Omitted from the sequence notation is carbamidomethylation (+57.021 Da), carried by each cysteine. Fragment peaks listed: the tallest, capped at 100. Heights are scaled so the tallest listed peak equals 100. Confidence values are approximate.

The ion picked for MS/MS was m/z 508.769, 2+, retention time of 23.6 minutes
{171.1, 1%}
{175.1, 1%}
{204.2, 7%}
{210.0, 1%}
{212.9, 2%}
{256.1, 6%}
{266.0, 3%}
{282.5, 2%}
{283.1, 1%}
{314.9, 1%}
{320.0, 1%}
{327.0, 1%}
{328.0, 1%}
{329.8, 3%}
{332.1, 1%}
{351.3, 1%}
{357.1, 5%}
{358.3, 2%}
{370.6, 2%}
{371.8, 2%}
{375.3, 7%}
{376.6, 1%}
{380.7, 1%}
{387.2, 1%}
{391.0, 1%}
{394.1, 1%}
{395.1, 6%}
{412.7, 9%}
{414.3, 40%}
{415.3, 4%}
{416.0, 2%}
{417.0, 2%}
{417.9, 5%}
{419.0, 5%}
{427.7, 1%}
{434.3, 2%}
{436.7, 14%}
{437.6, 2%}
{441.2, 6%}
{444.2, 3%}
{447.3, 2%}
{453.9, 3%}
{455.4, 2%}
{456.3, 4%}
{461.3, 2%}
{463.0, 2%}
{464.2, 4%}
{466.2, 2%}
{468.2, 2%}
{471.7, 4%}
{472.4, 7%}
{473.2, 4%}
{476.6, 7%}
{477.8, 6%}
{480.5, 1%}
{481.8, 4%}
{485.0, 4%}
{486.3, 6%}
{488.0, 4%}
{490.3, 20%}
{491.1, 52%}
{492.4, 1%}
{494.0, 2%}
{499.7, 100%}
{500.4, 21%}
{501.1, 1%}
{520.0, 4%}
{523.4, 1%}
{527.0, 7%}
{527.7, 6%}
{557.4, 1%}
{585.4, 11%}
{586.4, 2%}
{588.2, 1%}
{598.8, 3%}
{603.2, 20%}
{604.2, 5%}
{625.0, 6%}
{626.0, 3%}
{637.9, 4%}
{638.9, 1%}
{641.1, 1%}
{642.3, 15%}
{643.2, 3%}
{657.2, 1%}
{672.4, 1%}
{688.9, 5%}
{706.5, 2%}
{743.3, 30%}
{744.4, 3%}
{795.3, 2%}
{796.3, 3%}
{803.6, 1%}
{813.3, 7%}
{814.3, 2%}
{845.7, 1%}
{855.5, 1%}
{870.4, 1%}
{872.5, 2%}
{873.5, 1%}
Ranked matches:
1. GSETDLPIGK	99%
Calculated monoisotopic mass: 1015.5186 Da
Cleavages seen: 6 of 9
Measured neutral mass: 1015.523 Da
Residues the ladder does not order: G1-S2, P7-I8, G9-K10
Fragment assignments:
y2	204.2
b3-H2O	256.1
b4-H2O	357.1
b4	375.3
y4	414.3
y4+i	415.3
y8²⁺	436.7
b5	490.3
precursor-H2O²⁺	499.7
b6-H2O	585.4
b6-H2O+i	586.4
b6	603.2
b6+i	604.2
y6	642.3
y6+i	643.2
y7	743.3
y7+i	744.4
b8-H2O	795.3
b8	813.3
b8+i	814.3

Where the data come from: The specimen is from Trypanosoma brucei. The study examines whether the Trypanosoma brucei zinc-finger protein UMSBP2 acts as a chromatin remodeler. Proteins binding UMSBP2 were captured from cell lysate on an affinity column carrying UMSBP2, eluted with high salt, separated by SDS-PAGE, and gel bands were identified by LC-MS/MS. Experimental condition: material: cell lysate; treatment: affinity pull-down with TbUMSBP2 bait; extract: high-salt eluate, SDS-PAGE gel band, tryptic digest. Proteins were subjected to digestion with trypsin. Peptides were fragmented with CID and the spectra were recorded on LTQ Orbitrap. Fragment masses are of low resolution, good to about 0.5 m/z.